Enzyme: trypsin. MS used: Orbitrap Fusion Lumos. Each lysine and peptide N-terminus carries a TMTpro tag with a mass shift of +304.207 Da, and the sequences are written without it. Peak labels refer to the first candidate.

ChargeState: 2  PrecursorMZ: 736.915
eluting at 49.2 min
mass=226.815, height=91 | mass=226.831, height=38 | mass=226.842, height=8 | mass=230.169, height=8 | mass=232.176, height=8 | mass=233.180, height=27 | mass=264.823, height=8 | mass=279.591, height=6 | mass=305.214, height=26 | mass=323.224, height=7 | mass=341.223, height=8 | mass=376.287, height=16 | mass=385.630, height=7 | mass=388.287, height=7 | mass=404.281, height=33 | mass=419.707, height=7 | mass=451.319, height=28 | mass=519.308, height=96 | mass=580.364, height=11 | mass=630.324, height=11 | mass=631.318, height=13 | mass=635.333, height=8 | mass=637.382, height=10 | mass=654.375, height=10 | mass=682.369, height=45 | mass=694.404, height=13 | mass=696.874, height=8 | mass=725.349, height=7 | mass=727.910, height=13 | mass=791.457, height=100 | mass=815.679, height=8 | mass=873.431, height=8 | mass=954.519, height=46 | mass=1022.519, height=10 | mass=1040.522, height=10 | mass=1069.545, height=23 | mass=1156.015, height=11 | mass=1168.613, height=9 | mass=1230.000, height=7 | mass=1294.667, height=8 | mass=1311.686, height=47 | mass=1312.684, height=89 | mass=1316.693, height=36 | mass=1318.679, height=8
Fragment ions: 451.319 [y1 +K], 580.364 [y2 +E], 637.382 [y3 +G], 694.404 [y4 +G], 791.457 [y5 +P], 954.519 [y6 +Y], 1069.545 [y7 +D], 404.281 [b1 +V], 519.308 [b2 +D], 682.369 [b3 +Y], 376.287 [a1], 654.375 [a3], 727.910 [parent-H2O++], 305.214 [tag ion]
Leading candidate: VDYPGGEK (0.99)
Elemental formula: C54[13C]14H107N11[15N]4O20 | Backbone bonds with an ion: 7 of 7 | Observed mass: 1471.815 Da